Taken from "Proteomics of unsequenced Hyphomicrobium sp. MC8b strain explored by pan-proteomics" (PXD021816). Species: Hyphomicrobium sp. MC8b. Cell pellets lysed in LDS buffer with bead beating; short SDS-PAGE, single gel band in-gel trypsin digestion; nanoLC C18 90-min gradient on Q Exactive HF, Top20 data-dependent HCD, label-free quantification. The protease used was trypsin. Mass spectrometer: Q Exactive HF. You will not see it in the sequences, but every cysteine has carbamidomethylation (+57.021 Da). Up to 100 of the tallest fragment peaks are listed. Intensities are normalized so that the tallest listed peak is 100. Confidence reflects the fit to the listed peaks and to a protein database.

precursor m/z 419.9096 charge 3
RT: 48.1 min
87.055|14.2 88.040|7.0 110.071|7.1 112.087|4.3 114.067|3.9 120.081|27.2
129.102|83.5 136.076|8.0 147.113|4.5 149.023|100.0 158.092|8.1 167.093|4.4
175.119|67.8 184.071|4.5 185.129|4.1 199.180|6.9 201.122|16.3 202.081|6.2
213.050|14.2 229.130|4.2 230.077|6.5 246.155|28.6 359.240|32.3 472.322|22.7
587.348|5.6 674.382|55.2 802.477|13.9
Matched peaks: a1 87.055; imm(D) 88.040; imm(R-NH3) 112.087; y1-NH3 158.092; y1 175.119; int(LA) 185.129; a2 202.081; b2-NH3 213.050; y2-NH3 229.130; b2 230.077; y2 246.155; y3 359.240; y4 472.322; y5 587.348; y6 674.382; y7 802.477
Putative peptide: NDILKSDILAR
Confidence in the match: firm, 99%
Lower-ranked matches: nothing close
Modified residues: none | Elemental formula: C54H96N16O18 | Share of listed intensity explained: 53% | Backbone bonds with an ion: 8 of 10 | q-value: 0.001 | Protein match: DUF262 domain-containing protein (SAMN04488557_0694, A0A1I7MXS4) | Protein positions: 235-245 | Observed mass: 1256.707 Da | Residues the ladder does not order: N1-D2